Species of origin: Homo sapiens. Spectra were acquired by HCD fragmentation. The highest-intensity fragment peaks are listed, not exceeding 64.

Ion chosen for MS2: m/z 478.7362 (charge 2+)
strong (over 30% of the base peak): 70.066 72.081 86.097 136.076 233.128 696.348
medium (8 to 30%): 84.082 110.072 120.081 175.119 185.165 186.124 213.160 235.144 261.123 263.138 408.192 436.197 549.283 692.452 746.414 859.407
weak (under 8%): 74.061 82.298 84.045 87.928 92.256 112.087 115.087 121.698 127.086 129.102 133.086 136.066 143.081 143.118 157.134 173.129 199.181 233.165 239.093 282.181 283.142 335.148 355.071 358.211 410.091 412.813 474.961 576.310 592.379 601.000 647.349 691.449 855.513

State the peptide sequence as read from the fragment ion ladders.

The precursor appears at m/z 478.7362 with charge 2+; its neutral mass is 955.458 Da.

With water plus a proton (19.018) as the starting point, the y ladder from the C-terminus reads:
y1 175.119: +156.101 = R
y2 335.148: +160.029 = C(+57.02)
y3 436.197: +101.049 = T
y4 549.283: +113.086 = L/I
y5 696.348: +147.065 = F
y6 859.407: +163.059 = Y
From the final y ion to the full peptide (MH+): 97.06 = P

b series from the N-terminal end, starting value H+ (1.007):
b2 261.123: +260.116 = possibly L/I + M(+15.99), or P + Y
b3 408.192: +147.069 = F

Sequence matched: PYFITC[Carbamidomethyl]R (theoretical mass 955.459 Da). The mass differences alone cannot distinguish L from I.

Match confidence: firm, 99%
Peak labels:
m/z 175.119: y1
m/z 335.148: y2
m/z 436.197: y3
m/z 549.283: y4
m/z 696.348: y5
m/z 859.407: y6
m/z 261.123: b2
m/z 408.192: b3
m/z 233.128: a2
m/z 70.066: imm. P
m/z 74.061: imm. T
m/z 86.097: imm. L/I
m/z 112.087: imm. R-NH3
m/z 120.081: imm. F
m/z 136.076: imm. Y